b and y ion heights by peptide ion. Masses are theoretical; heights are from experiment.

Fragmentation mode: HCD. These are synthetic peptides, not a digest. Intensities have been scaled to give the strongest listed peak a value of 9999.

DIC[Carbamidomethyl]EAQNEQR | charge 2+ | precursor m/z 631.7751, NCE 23
175.119 600 y1
229.118 1300 b2
303.178 700 y2
389.149 1700 b3
432.220 600 y3
517.720 9999 y8 2+
546.263 1700 y4
574.262 200 y9 2+
589.229 1000 b5
674.322 1800 y5
717.287 400 b6
745.359 2300 y6
831.330 200 b7
874.401 1999 y7
960.373 200 b8
1034.432 1800 y8
1088.431 200 b9

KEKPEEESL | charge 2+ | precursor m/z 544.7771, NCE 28
132.102 3798 y1
219.134 9999 y2
258.145 1300 b2
348.177 800 y3
371.193 600 b6 2+
386.240 4299 b3
435.714 3999 b7 2+
477.219 400 y4
479.230 8998 b8 2+
483.293 300 b4
606.262 100 y5
612.335 1700 b5
703.314 6498 y6
741.378 3100 b6
831.409 2900 y7
870.420 8398 b7
957.452 3100 b8
960.452 3999 y8

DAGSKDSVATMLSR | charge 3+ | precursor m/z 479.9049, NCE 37
175.119 5000 y1
187.071 2600 b2
244.093 900 b3
253.641 200 y4 2+
262.151 3501 y2
331.125 700 b4
375.235 9999 y3
459.220 800 b5
506.276 8100 y4
574.247 1500 b6
607.323 8700 y5
678.360 6801 y6
760.347 1300 b8
777.429 700 y7
831.384 200 b9
864.461 1100 y8
979.488 1500 y9